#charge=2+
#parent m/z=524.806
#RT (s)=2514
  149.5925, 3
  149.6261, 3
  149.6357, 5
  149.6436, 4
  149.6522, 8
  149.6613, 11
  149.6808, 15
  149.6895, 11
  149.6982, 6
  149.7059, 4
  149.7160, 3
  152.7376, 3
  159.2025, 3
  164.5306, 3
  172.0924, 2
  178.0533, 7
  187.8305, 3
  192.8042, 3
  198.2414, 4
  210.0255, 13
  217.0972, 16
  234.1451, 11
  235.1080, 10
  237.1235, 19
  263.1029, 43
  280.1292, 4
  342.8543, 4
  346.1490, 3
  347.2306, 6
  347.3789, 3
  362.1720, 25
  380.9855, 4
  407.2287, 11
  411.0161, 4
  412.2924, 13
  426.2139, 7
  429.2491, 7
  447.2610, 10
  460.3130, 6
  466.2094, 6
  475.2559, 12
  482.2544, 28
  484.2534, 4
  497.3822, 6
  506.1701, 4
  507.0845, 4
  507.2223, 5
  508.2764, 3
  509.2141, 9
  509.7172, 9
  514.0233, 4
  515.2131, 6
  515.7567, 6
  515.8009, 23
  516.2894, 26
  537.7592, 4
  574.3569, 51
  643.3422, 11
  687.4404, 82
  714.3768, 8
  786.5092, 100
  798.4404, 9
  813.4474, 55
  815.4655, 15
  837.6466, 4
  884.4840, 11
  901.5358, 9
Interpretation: FDVINLISK
Chance of being right: 99%
Modifications: none
Chemical formula: C49H81N11O14
Monoisotopic mass: 1047.5964 Da
Intensity explained: 54%
Fragment annotation: 234.15 -> y2 +SK, 347.23 -> y3 +I, 460.31 -> y4 +L, 574.36 -> y5 +N, 687.44 -> y6 +I, 786.51 -> y7 +V, 901.54 -> y8 +D, 263.10 -> b2 +FD, 362.17 -> b3 +V, 475.26 -> b4 +I, 815.47 -> b7 +NLI, 798.44 -> b7-NH3, 884.48 -> b8-H2O, 235.11 -> a2, 447.26 -> a4, 515.80 -> precursor-H2O++, 516.29 -> precursor-NH3++

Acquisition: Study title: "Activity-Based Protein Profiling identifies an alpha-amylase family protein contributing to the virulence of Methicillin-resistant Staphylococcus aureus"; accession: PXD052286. The sample material stems from Staphylococcus aureus. Conditions of this sample: strain: USA300 JE2; material: cells; medium: tryptic soy agar with 100 mM MgCl2; time: 24 h growth; extract: streptavidin enrichment of probe-labelled proteins. Proteins were digested with trypsin. Instrument: LTQ Orbitrap, CID.